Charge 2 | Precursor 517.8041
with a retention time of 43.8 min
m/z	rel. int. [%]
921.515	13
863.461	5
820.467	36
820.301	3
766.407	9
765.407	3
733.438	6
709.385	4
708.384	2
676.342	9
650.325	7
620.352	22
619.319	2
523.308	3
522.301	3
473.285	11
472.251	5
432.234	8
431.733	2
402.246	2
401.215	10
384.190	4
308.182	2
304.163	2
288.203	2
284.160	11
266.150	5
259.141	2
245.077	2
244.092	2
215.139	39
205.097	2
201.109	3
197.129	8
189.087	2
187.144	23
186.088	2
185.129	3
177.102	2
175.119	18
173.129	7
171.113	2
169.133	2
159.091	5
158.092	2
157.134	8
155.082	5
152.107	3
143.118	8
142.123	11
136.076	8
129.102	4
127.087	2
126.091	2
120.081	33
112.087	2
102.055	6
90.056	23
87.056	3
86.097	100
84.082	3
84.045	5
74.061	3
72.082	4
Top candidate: ITSLFANLR
Probability correct: 0.99
Elemental formula: C47H79N13O13
Share of listed intensity explained: 62%
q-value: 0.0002
Protein: Terpene synthase (MXAN_6247, Q1CYZ7)
Species: Myxococcus xanthus
Precursor neutral mass: 1033.594 Da
Order taken from the database: none
Assignments:
| m/z | ion |
|---|---|
| 74.061 | imm(T) |
| 86.097 | imm(L/I) |
| 87.056 | imm(N) |
| 112.087 | imm(R-NH3) |
| 120.081 | imm(F) |
| 158.092 | y1-NH3 |
| 175.119 | y1 |
| 186.088 | int(AN) |
| 187.144 | a2 |
| 189.087 | int(TS) |
| 197.129 | b2-H2O |
| 215.139 | b2 |
| 284.160 | b3-H2O |
| 288.203 | y2 |
| 402.246 | y3 |
| 473.285 | y4 |
| 620.352 | y5 |
| 733.438 | y6 |
| 820.467 | y7 |
| 921.515 | y8 |

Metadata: Organism: Myxococcus xanthus DK 1622. Sample details: strain: DK1622 derivative. Protease used: trypsin. For these measurements the instrument was Q Exactive.